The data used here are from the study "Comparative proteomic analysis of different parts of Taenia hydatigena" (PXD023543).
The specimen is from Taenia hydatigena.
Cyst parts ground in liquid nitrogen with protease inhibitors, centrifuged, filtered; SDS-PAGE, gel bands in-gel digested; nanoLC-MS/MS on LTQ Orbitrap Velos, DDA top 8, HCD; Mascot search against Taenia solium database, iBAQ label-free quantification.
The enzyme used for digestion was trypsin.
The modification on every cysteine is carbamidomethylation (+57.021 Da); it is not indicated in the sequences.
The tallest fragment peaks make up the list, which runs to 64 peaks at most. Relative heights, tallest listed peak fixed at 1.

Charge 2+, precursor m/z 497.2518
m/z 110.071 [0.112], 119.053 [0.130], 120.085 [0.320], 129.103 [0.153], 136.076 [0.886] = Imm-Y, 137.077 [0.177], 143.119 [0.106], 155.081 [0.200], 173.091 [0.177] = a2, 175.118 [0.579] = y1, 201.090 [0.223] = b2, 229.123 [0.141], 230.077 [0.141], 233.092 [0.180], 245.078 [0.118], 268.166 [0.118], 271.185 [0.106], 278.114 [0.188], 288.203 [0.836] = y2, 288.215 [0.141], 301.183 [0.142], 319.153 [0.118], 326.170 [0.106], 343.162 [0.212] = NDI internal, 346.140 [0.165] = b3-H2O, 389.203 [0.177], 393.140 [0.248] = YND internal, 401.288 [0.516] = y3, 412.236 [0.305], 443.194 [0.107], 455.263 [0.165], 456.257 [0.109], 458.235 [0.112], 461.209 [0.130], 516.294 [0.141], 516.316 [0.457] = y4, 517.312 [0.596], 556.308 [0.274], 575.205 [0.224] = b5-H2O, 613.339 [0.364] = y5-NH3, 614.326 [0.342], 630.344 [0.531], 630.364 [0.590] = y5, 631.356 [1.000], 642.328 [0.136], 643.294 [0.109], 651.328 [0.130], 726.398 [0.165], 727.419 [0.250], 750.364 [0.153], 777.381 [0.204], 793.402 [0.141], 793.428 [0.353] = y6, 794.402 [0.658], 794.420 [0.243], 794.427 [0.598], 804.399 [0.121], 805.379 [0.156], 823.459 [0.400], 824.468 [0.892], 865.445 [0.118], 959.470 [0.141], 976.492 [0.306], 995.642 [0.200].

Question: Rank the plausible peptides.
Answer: EAYNDILR, probability 99%

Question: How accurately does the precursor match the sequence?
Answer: Calculation gives m/z 497.2536, hence an error of -3.7 ppm.

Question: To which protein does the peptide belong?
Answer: Annexin A13 (TcWFU_009948, A0ABR4QIZ0, Taenia crassiceps), residues 122 to 129.

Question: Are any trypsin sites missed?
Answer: No.

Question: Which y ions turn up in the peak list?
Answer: y1, y2, y3, y4, y5 and y6.